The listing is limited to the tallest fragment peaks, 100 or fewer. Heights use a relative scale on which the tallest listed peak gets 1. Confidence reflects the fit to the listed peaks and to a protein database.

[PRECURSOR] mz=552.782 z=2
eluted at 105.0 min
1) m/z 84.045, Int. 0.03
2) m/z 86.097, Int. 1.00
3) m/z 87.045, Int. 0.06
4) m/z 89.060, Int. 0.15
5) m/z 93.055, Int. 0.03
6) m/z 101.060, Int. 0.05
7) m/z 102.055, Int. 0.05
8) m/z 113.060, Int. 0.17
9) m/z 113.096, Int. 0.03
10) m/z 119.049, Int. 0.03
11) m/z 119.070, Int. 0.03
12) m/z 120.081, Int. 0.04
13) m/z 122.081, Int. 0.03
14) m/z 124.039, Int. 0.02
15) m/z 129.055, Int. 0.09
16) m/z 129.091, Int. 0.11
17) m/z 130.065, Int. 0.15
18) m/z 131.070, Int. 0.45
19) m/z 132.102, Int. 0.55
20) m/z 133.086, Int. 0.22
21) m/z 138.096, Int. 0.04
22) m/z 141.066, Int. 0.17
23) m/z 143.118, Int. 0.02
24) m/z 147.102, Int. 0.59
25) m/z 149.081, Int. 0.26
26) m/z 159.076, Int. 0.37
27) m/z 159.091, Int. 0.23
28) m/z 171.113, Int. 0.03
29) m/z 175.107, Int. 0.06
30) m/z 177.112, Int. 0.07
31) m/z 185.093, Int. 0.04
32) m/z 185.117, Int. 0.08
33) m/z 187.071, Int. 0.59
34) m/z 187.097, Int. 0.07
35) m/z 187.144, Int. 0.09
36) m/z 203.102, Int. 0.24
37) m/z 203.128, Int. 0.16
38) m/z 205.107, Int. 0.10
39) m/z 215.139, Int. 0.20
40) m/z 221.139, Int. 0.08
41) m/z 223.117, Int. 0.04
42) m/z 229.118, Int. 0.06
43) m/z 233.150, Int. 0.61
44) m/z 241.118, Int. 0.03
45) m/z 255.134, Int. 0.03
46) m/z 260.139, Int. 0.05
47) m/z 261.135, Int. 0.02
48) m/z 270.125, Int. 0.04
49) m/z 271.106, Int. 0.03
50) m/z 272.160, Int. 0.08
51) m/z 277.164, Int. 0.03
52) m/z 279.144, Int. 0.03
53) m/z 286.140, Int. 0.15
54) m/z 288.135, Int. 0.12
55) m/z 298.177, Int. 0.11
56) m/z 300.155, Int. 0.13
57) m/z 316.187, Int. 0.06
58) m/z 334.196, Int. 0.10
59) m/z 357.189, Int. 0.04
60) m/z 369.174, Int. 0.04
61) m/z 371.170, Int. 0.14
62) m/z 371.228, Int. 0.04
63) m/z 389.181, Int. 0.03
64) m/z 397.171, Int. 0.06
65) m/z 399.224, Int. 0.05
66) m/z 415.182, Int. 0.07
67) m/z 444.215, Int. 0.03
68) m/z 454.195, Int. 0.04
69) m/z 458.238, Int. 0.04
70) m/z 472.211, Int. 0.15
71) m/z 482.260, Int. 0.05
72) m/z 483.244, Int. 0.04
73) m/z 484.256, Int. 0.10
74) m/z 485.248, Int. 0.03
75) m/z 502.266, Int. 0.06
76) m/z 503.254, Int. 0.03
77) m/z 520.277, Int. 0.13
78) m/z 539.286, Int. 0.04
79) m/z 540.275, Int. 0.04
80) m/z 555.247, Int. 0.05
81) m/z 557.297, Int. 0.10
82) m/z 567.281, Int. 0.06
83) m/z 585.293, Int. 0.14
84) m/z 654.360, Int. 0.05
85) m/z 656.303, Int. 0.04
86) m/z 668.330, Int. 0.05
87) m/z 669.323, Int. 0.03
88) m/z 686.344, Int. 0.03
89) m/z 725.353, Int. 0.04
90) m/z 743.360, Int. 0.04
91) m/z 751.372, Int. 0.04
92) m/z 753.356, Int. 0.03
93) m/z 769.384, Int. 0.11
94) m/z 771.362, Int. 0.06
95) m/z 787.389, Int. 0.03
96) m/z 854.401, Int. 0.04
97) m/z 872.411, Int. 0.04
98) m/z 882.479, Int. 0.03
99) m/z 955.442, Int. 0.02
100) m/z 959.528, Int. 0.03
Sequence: GELDGLWTTI (confidence 99%)
PTMs: none | Share of listed intensity explained: 56% | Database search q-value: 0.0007 | Residues whose order the peaks leave open: G1-E2
Explained peaks:
| m/z | ion |
|---|---|
| 84.045 | immonium E-H2O |
| 86.097 | immonium L/I |
| 102.055 | immonium E |
| 132.102 | y1 |
| 143.118 | internal-GL-CO |
| 159.076 | a2 |
| 159.091 | immonium W |
| 171.113 | internal-GL |
| 175.107 | internal-TT-CO |
| 185.093 | internal-TT-H2O |
| 187.071 | b2 |
| 203.102 | internal-TT |
| 215.139 | y2-H2O |
| 229.118 | internal-LD |
| 233.150 | y2 |
| 260.139 | internal-WT-CO |
| 270.125 | internal-WT-H2O |
| 272.160 | a3 |
| 286.140 | internal-LDG |
| 288.135 | internal-WT |
| 300.155 | b3 |
| 316.187 | y3-H2O |
| 334.196 | y3 |
| 357.189 | internal-GLW |
| 371.170 | internal-WTT-H2O |
| 389.181 | internal-WTT |
| 397.171 | b4-H2O |
| 399.224 | internal-LDGL |
| 415.182 | b4 |
| 454.195 | b5-H2O |
| 458.238 | internal-GLWT |
| 472.211 | b5 |
| 502.266 | y4-H2O |
| 520.277 | y4 |
| 567.281 | b6-H2O |
| 585.293 | b6 |
| 753.356 | b7-H2O |
| 771.362 | b7 |
| 787.389 | y7-H2O |
| 854.401 | b8-H2O |
| 872.411 | b8 |
| 955.442 | b9-H2O |

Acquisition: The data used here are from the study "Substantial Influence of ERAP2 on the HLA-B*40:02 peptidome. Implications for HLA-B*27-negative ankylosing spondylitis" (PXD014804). Species: Homo sapiens. The sample: strain: HMy2.C1R transfected with HLA-B*40:02; material: B lymphoblastoid cells; extract: HLA class I-bound peptides (W6/32 immunoaffinity, acid elution). The analysis was done without digesting the sample with a protease. Mass spectrometer: Q Exactive. Fragmentation method: HCD.